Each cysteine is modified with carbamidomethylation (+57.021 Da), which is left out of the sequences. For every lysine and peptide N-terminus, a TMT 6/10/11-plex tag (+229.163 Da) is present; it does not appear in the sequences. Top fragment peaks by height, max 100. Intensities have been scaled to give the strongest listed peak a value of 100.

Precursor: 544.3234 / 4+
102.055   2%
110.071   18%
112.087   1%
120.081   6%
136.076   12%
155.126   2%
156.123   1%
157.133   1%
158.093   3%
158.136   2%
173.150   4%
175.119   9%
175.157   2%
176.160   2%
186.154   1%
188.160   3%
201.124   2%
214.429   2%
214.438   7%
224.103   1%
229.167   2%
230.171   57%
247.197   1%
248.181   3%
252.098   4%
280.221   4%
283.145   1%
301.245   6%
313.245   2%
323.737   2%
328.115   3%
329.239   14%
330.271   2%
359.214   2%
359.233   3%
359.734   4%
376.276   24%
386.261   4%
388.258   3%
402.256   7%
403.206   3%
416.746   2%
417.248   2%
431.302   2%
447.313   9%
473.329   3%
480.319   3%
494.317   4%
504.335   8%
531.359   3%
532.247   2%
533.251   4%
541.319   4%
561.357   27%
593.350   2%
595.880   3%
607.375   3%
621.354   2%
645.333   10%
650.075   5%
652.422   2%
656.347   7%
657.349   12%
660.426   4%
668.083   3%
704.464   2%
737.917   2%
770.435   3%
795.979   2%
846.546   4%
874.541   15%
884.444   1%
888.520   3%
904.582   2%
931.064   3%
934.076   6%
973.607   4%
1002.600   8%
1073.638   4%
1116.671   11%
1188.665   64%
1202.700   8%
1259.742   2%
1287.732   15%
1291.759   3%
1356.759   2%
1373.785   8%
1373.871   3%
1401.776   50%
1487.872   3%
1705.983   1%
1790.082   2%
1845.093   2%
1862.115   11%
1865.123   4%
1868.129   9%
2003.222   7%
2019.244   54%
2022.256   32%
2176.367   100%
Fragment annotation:
376.28 → y1 +K
447.31 → y2 +A
561.36 → y3 +N
660.43 → y4 +V
359.21 → b1 +E
874.54 → b4 +ASK
1002.60 → b5 +Q
1073.64 → b6 +A
1188.67 → b7 +D
1287.73 → b8 +V
1401.78 → b9 +N
402.26 → a2
846.55 → a4
1259.74 → a8
1373.79 → a9
102.06 → Imm-E
230.17 → cleaved tag
Ranking: {"EASKQADVNLVNAK": 0.99}
PTMs: only the fixed ones; Molecular formula: C86[13C]12H167N22[15N]3O29; Calculated mass: 2173.2675 Da; Precursor mass error: -1.4 ppm; Bond coverage: 11 of 13; Source protein: D-3-phosphoglycerate dehydrogenase (PHGDH, O43175); Location: 381-394; Organism: Homo sapiens; Precursor neutral mass: 2173.264 Da

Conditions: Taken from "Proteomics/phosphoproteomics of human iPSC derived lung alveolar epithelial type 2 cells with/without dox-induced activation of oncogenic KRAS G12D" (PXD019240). The origin of the sample is Homo sapiens. The proteins underwent trypsin digestion. Spectrometer: Q Exactive HF-X. Peaks come from MaxQuant's processed lists, in which most multiply charged fragments are given as 1+.